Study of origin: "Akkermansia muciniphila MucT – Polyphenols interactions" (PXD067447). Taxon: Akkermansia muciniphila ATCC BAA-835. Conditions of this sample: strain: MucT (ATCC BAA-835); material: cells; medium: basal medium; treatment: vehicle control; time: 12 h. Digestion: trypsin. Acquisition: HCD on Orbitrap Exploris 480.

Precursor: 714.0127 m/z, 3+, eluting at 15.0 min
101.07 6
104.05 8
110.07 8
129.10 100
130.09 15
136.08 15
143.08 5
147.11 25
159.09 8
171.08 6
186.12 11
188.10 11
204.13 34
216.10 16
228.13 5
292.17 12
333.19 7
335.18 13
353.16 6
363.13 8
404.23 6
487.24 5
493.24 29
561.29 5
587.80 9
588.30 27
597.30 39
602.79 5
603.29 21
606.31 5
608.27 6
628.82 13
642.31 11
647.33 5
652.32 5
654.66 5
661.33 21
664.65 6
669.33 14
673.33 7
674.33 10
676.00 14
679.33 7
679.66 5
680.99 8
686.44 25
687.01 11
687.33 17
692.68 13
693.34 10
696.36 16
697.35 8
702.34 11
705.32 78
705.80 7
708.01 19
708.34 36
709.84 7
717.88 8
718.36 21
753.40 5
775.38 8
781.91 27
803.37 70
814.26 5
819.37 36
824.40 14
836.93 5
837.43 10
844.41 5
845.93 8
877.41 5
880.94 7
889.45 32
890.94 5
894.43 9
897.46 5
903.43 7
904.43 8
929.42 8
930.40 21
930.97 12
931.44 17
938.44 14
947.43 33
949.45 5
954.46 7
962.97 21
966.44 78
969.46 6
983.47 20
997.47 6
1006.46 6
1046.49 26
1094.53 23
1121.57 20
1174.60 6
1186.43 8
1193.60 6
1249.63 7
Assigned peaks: y1 +K at 147.11; y2 +G at 204.13; y3 +M at 335.18; y5 +GT at 493.24; y6 +D at 608.27; y7 +P at 705.32; y7^2+ at 353.16; y8 +N at 819.37; y9 +Q at 947.43; y10 +V at 1046.49; y11 +K at 1174.60; y11^2+ at 587.80; y12^2+ +Y at 669.33; y16^2+ at 877.41; b5 at 603.29; b6 +A at 674.33; b7 +E at 803.37; b8 +Y at 966.44; b9 +K at 1094.53; b10 +V at 1193.60; b10^2+ at 597.30; b11^2+ +Q at 661.33; b12^2+ +N at 718.36; b14^2+ +PD at 824.40; b16^2+ +GT at 903.43; b18^2+ +MG at 997.47; y1-H2O at 129.10; y1-NH3 at 130.09; y2-H2O at 186.12; y9-H2O at 929.42; y9-NH3 at 930.40; b10-H2O^2+ at 588.30; b11-H2O^2+ at 652.32; b12-NH3^2+ at 709.84; b16-H2O^2+ at 894.43; a7 at 775.38; a8 at 938.44; precursor-H2O^3+ at 708.01; precursor-NH3^3+ at 708.34; int. VQ at 228.13; int. YK at 292.17; imm. Q at 101.07; imm. M at 104.05; imm. Y at 136.08
Interpretation: VMRTDAEYKVQNPDGTMGK
Probability correct: 99%
Chemical formula: C89H146N26O31S2 | Calculated monoisotopic mass: 2139.0089 Da | Precursor mass error: +3.5 ppm | Intensity explained: 64% | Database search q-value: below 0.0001 | Protein match: NADH dehydrogenase (Quinone) (Amuc_1612, B2ULY8) | Taxon: Akkermansia muciniphila | Measured neutral mass: 2139.016 Da | Order not fixed by the main ion series: V1-R3, T4-D5, G15-T16